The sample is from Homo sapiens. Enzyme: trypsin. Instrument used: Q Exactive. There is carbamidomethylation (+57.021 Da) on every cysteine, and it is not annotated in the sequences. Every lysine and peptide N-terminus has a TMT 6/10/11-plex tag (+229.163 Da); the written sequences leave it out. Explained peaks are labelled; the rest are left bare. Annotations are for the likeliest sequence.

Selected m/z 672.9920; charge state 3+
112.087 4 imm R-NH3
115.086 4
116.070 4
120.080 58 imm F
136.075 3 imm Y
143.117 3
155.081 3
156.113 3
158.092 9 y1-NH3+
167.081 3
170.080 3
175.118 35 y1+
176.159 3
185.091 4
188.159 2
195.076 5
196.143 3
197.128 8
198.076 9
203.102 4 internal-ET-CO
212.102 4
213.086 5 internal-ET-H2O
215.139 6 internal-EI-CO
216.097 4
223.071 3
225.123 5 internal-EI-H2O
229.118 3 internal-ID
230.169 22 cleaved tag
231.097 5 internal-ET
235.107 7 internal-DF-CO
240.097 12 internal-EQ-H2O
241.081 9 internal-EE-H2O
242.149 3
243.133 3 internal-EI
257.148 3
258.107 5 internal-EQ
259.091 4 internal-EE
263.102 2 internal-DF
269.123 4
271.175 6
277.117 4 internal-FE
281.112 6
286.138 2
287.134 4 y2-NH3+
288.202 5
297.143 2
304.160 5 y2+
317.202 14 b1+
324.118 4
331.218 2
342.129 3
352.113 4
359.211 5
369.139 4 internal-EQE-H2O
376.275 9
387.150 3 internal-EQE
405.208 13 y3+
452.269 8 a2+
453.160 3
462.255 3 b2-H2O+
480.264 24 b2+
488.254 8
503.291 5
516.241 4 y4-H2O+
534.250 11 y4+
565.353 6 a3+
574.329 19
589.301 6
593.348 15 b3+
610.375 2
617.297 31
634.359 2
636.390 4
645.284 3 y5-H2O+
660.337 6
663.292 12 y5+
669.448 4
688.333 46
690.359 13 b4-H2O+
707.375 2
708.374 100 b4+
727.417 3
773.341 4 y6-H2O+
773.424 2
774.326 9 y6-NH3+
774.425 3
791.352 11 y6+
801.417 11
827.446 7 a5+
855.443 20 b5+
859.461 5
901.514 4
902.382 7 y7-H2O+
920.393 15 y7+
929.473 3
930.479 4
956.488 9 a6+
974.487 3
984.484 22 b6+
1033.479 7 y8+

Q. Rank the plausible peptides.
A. SYIDFEIEQEETER 99%